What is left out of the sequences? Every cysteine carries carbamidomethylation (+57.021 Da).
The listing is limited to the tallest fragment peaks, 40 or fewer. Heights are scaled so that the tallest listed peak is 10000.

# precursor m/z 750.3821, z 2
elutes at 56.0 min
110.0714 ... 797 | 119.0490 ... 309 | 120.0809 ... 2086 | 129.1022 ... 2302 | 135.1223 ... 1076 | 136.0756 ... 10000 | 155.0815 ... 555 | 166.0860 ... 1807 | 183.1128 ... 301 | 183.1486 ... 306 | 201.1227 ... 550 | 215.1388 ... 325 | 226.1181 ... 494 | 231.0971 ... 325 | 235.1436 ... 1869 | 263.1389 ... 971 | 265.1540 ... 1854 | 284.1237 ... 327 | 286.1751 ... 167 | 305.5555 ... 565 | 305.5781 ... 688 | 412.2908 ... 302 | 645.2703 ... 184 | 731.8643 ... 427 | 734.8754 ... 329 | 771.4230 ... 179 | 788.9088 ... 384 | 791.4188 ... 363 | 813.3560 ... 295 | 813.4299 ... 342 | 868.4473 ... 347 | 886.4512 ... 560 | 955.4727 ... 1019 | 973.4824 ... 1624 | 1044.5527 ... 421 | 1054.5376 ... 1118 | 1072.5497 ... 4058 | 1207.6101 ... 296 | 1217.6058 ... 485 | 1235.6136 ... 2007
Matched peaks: 166.0860 [y1]; 265.1540 [y2]; 412.2908 [b4]; 771.4230 [b7]; 886.4512 [b8]; 973.4824 [b9]; 1072.5497 [b10]; 1235.6136 [b11]; 868.4473 [b8-H2O]; 955.4727 [b9-H2O]; 1054.5376 [b10-H2O]; 1217.6058 [b11-H2O]; 1044.5527 [a10]; 1207.6101 [a11]; 215.1388 [int LT]; 231.0971 [int TE]; 235.1436 [int VY-CO]; 263.1389 [int VY]; 120.0809 [F immonium]; 136.0756 [Y immonium]
Call: KLGLTEEDSVYVF (99%)
Chemical formula: C69H106N14O23; Theoretical neutral mass: 1498.7555 Da; Error: -3.9 ppm; Bonds covered: 7 of 12; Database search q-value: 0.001; Source protein: Calsequestrin-1 (Casq1, O09165); Observed mass: 1498.750 Da; Termini: one end was not made by the enzyme

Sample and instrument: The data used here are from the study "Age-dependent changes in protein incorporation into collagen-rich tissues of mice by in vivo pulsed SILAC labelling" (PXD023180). The sample is from Mus musculus. Recorded for this sample: treatment: pulsed SILAC heavy lysine diet. The peptides come from proteins digested with trypsin. The experiment used HCD for fragmentation.